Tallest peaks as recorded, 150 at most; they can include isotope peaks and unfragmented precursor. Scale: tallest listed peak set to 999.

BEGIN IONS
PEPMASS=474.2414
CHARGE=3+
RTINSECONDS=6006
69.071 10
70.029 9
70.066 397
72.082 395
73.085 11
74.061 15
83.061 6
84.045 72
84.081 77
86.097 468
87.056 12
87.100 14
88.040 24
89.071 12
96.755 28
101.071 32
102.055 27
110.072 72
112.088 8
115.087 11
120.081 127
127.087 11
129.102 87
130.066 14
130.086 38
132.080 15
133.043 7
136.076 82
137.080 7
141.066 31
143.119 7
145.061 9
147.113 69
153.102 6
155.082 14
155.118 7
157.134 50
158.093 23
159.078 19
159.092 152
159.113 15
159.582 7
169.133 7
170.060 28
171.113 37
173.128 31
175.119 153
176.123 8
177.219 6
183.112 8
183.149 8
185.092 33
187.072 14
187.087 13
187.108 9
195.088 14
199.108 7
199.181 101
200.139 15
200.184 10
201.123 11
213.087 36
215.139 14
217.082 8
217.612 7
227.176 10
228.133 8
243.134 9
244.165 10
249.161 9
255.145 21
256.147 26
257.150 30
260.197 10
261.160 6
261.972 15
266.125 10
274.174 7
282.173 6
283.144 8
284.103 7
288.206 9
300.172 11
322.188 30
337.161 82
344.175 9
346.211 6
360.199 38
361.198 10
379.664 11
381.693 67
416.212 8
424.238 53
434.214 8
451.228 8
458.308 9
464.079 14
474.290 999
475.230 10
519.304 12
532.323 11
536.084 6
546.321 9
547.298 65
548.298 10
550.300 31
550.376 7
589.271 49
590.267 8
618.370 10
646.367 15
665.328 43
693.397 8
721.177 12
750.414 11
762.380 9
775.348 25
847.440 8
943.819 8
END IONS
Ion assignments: 175.12 is y1 +R, 360.20 is y3 +NA, 589.27 is y5 +ND, 775.35 is y6 +W, 195.09 is b2 +HG, 266.13 is b3 +A, 337.16 is b4 +A, 434.21 is b5 +P, 217.61 is b5++, 547.30 is b6 +L, 646.37 is b7 +V, 158.09 is y1-NH3, 379.66 is y6-NH3++, 519.30 is a6, 618.37 is a7, 70.07 is immonium P, 72.08 is immonium V, 86.10 is immonium L/I, 87.06 is immonium N, 88.04 is immonium D, 110.07 is immonium H, 112.09 is immonium R-NH3, 159.09 is immonium W, 73.09 is immonium V isotope, 87.10 is immonium L/I isotope, 176.12 is y1 isotope, 548.30 is b6 isotope
Candidate sequences: {"HGAAPLVWNDNAR": "99%"}
Mods: none
Formula: C62H93N21O18
Calculated monoisotopic mass: 1419.7007 Da
Intensity explained: 42%
Bond coverage: 9 of 12
Stretches of unproven order: H1-G2, N9-D10, N11-A12
Likely also present: ADPDVEFR, 2+, precursor 474.73. Ions: 187.07 is b2, 322.19 is y2, 451.23 is y3, 550.30 is y4, 665.33 is y5, 762.38 is y6

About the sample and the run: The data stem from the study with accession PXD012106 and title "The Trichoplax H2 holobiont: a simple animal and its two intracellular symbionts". The sample was prepared from Trichoplax sp. H2. Experimental condition: material: whole animals. Proteolysis was carried out with trypsin. Acquired on Q Exactive with HCD.